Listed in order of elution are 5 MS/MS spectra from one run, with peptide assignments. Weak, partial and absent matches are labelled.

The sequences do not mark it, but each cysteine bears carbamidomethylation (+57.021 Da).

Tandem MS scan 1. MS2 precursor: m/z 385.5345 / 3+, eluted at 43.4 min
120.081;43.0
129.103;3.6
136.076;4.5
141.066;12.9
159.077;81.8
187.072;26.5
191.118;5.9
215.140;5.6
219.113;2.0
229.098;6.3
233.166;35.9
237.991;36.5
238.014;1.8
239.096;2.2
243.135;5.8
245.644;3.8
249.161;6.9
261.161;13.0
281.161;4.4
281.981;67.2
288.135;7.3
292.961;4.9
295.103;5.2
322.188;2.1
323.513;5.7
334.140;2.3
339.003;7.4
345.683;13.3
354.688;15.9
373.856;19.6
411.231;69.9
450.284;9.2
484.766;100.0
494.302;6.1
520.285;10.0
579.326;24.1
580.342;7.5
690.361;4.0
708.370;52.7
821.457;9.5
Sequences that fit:
* DAFLEQ(+0.98)FRK: 0.99
Modifications: deamidation on Q6
Calculated monoisotopic mass: 1153.5768 Da
Matched intensity: 72%
Source protein: Tubulin gamma-2 chain (TUBG2, Q9NRH3)
Position in protein: 402-410
Fragment annotation: y3 450.284; y4 579.326; y5 708.370; y5^2 354.688; y6 821.457; y6^2 411.231; y7^2 484.766; y7^3 323.513; y8^2 520.285; b2 187.072; b3 334.140; y1-18 129.103; y5-18 690.361; y5-18^2 345.683; a2 159.077; internal-AF-28 191.118; internal-LE-28 215.140; internal-AF 219.113; internal-FL-28 233.166; internal-LE 243.135; internal-FL 261.161; imm F 120.081

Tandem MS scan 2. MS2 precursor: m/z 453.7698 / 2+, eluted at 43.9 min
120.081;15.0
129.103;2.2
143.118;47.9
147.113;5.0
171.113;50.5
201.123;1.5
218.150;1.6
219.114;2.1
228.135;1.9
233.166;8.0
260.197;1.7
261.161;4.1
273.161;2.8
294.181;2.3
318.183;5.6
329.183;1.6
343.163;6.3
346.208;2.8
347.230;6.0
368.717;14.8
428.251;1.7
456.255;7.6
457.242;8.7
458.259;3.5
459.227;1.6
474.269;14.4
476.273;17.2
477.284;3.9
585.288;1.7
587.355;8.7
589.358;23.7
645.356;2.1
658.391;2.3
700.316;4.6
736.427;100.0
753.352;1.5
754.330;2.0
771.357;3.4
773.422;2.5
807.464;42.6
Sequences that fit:
* VAFIESLK: 0.99
Modifications: none
Calculated monoisotopic mass: 905.5222 Da
Matched intensity: 80%
Source protein: Fanconi anemia group A protein (FANCA, O15360)
Position in protein: 601-608
Fragment annotation: y1 147.113; y2 260.197; y3 347.230; y4 476.273; y5 589.358; y6 736.427; y6^2 368.717; y7 807.464; b2 171.113; b3 318.183; y1-18 129.103; y4-18 458.259; a2 143.118; internal-SL 201.123; internal-AF 219.114; internal-FI-28 233.166; internal-FI 261.161; imm F 120.081

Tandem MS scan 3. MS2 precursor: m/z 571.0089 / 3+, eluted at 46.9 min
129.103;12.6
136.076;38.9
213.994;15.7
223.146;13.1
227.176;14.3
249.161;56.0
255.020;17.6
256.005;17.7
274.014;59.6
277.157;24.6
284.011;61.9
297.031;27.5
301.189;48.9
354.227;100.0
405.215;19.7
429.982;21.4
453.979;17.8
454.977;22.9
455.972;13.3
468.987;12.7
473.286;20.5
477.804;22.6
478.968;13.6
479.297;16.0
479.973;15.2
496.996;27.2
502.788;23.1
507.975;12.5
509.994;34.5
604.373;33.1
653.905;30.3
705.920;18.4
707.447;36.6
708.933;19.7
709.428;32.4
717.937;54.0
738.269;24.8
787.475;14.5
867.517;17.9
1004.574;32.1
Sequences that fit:
* YLQVHILHPPLVPGK: 0.99
Modifications: none
Calculated monoisotopic mass: 1709.9981 Da
Matched intensity: 55%
Source protein: Fanconi anemia group A protein (FANCA, O15360)
Position in protein: 488-502
Fragment annotation: y3 301.189; y7 707.447; y7^2 354.227; y9^2 479.297; y11^2 604.373; y12^2 653.905; y13^2 717.937; b2 277.157; b3 405.215; b7 867.517; b8 1004.574; b8^2 502.788; b12^2 705.920; y1-18 129.103; y13-17^2 709.428; a2 249.161; internal-IL 227.176; imm Y 136.076

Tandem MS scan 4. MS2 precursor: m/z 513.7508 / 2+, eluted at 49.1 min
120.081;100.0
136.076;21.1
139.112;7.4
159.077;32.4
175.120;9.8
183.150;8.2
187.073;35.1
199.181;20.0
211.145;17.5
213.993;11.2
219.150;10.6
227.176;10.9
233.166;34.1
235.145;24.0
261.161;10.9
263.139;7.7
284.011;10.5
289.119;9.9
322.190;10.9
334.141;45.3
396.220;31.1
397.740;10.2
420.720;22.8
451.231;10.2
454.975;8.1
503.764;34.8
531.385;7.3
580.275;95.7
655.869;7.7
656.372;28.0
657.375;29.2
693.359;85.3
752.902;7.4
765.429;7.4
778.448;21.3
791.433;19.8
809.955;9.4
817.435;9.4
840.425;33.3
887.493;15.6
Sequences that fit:
* DAFLEEFR: 0.80
* DAFLEQ(+0.98)FR: 0.10
Fragment annotation under the best match: y1 175.120; y2 322.190; y3 451.231; y4 580.275; y5 693.359; y6 840.425; y6^2 420.720; b2 187.073; b3 334.141; a2 159.077; internal-FL-28 233.166; internal-FL 261.161; imm F 120.081

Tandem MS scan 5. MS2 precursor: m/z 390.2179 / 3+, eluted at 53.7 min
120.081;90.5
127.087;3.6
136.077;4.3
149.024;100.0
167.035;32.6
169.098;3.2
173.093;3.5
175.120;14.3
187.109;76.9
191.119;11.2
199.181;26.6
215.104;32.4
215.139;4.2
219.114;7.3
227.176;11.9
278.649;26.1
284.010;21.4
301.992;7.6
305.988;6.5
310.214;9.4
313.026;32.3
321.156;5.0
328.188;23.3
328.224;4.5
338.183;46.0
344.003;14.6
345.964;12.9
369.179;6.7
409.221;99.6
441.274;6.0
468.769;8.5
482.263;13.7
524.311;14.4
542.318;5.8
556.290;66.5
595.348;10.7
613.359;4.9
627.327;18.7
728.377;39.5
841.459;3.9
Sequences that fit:
* DVLLTAFAYR: 0.99
Modifications: none
Calculated monoisotopic mass: 1167.6288 Da
Matched intensity: 73%
Source protein: Fanconi anemia group G protein (FANCG, O15287)
Position in protein: 205-214
Fragment annotation: y1 175.120; y2 338.183; y3 409.221; y4 556.290; y4^2 278.649; y5 627.327; y6 728.377; y7 841.459; b2 215.104; b3 328.188; b4 441.274; b5 542.318; b6 613.359; y2-17 321.156; y8-18^2 468.769; b5-18 524.311; b6-18 595.348; a2 187.109; internal-TA 173.093; internal-AF-28 191.119; internal-LL-28 199.181; internal-LT 215.139; internal-AF 219.114; internal-LL 227.176; internal-LLT-18 310.214; internal-LLT 328.224; imm F 120.081; imm Y 136.077

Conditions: Derived from Homo sapiens. The digest was prepared with trypsin. Fragmentation = HCD.